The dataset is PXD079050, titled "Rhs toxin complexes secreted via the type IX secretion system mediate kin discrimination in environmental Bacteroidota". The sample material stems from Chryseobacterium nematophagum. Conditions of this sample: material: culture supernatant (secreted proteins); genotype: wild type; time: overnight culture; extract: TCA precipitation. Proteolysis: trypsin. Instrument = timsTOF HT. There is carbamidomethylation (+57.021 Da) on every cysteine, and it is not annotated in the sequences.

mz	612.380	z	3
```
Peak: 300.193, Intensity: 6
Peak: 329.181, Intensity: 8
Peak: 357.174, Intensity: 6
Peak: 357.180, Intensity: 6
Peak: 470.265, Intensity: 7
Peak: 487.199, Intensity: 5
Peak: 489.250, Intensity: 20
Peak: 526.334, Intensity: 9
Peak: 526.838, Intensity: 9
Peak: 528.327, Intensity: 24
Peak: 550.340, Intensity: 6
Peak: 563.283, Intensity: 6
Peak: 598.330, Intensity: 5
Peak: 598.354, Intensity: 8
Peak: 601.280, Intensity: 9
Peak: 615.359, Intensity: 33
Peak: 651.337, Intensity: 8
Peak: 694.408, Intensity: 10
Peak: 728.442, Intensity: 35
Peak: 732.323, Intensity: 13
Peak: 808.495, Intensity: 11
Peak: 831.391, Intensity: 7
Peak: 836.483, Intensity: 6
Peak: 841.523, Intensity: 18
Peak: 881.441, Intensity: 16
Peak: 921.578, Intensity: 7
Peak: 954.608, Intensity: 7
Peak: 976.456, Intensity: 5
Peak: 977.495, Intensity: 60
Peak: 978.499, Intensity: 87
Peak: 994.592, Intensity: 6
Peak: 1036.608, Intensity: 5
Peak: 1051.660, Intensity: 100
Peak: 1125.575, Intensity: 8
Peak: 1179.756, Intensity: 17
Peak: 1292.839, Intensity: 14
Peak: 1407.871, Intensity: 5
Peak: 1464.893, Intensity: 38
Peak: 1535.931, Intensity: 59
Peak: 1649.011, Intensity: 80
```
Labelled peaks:
y(4): 528.327
y(5) +S: 615.359
y(6) +I: 728.442
y(7) +I: 841.523
y(8) +I: 954.608
y(9) +P: 1051.660
y(9)++: 526.334
y(10) +K: 1179.756
y(11) +L: 1292.839
y(12) +D: 1407.871
y(13) +G: 1464.893
y(14) +A: 1535.931
y(15) +L: 1649.011
y(15)+++: 550.340
b(3) +SVL: 300.193
b(10): 994.592
y(5)-NH3: 598.330
b(14)-NH3++: 694.408
internal LAGD: 357.174
y(9)++ M+1: 526.838
First choice: SVLAGDLKPIIISPQKR (almost certain, 99%)
Molecular formula: C83H147N23O23 | Calculated mass: 1834.1040 Da | Matched intensity: 62% | Bond coverage: 12 of 16 | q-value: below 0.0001 | From protein: Thiol-activated cytolysin (D1632_06060, A0A3M7L8V3) | Residues the ladder does not order: S1-V2, P14-R17